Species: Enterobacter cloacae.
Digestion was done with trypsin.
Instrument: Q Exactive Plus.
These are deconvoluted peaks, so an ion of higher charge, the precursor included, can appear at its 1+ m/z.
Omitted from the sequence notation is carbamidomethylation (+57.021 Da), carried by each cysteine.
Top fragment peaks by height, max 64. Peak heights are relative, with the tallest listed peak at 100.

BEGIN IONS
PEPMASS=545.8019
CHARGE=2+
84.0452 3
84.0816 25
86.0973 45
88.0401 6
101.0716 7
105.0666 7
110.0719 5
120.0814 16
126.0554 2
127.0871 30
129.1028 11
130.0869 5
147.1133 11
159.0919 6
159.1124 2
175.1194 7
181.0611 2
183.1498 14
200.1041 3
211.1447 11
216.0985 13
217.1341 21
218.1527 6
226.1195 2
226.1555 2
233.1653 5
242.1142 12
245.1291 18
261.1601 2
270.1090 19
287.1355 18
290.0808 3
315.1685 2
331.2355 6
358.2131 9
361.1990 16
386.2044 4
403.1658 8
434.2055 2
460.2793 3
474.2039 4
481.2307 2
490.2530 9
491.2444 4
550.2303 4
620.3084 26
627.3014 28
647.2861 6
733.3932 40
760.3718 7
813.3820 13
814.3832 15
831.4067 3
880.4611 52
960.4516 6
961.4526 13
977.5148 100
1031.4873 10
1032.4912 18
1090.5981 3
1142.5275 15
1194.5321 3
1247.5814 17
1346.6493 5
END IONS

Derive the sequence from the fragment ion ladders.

The precursor sits at m/z 545.8019 with charge 2+, so the neutral mass is 1089.589 Da.

Reading from the C-terminal end, the y series starts at water plus a proton (19.018):
y1 147.1133: +128.0955 = K
y2 218.1527: +71.0394 = A
y3 331.2355: +113.0828 = L/I
y4 460.2793: +129.0438 = E
y5 620.3084: +160.0291 = C(+57.02)
y6 733.3932: +113.0848 = L/I
y7 880.4611: +147.0679 = F
y8 977.5148: +97.0537 = P
What remains between the final y ion and the whole peptide (MH+)? 113.08 = L/I

b ladder as read from the N-terminus, with a proton (1.007) as the base:
b2 211.1447: +210.1374 = possibly L/I + P
b3 358.2131: +147.0684 = F
b 760.3718: +402.1587 = a stretch that the mass alone does not identify
The last b ion falls 312.21 short of MH+ minus water, which corresponds to maybe R + R

This spectrum was matched to LPFICELAK, which has a computed mass of 1089.589 Da. The ladders do not distinguish L from I.

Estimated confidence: 99%
Fragment annotation:
977.5148 → y8
880.4611 → y7
86.0973 → imm(L/I)
733.3932 → y6
620.3084 → y5
84.0816 → imm(K-NH3)
217.1341 → int(PF-CO)
245.1291 → int(PF)
120.0814 → imm(F)
183.1498 → a2
211.1447 → b2
129.1028 → y1-H2O
147.1133 → y1
358.2131 → b3
403.1658 → int(ICE)
760.3718 → b6
647.2861 → int(PFICE)
218.1527 → y2
331.2355 → y3
130.0869 → y1-NH3
233.1653 → int(FI-CO)
474.2039 → int(CELA)
550.2303 → int(FICE)
290.0808 → int(CE)
84.0452 → imm(E-H2O)
460.2793 → y4
1090.5981 → p
261.1601 → int(FI)